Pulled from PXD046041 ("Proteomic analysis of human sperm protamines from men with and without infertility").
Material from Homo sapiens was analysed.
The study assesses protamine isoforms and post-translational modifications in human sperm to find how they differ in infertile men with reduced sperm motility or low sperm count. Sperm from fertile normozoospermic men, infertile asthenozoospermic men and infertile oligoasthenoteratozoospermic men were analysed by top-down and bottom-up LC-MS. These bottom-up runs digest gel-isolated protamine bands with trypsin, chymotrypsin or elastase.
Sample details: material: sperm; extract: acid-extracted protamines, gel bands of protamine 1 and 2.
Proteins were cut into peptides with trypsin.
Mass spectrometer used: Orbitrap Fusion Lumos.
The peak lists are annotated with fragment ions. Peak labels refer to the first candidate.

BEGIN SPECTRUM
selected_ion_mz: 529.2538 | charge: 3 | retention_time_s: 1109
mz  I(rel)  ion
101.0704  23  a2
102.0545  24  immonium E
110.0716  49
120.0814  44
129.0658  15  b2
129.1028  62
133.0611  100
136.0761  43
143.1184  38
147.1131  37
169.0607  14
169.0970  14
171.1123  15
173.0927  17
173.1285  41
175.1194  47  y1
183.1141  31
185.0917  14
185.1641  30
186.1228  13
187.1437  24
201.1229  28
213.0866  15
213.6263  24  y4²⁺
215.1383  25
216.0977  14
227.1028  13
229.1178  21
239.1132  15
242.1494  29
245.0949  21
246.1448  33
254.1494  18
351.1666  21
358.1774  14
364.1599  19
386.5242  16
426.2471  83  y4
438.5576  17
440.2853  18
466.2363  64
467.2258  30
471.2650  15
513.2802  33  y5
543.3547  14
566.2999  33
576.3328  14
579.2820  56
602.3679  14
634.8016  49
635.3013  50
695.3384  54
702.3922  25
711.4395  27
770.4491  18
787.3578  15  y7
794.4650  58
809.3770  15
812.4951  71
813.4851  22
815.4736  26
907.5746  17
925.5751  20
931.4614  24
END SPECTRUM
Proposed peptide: GAPM[Oxidation]LLAENC[Carbamidomethyl]SPGPR
Conf.: 90%
Also possible: nothing close
Mods: oxidation on M4 and carbamidomethylation on C10 | Monoisotopic mass: 1584.7388 Da | Explained intensity: 14% | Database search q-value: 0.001 | Protein: Ciliary microtubule associated protein 1A (CIMAP1A, Q96PU9) | Taxon: Homo sapiens | Order not fixed by the main ion series: G1-A2, P3-E8, N9-C10, P12-P14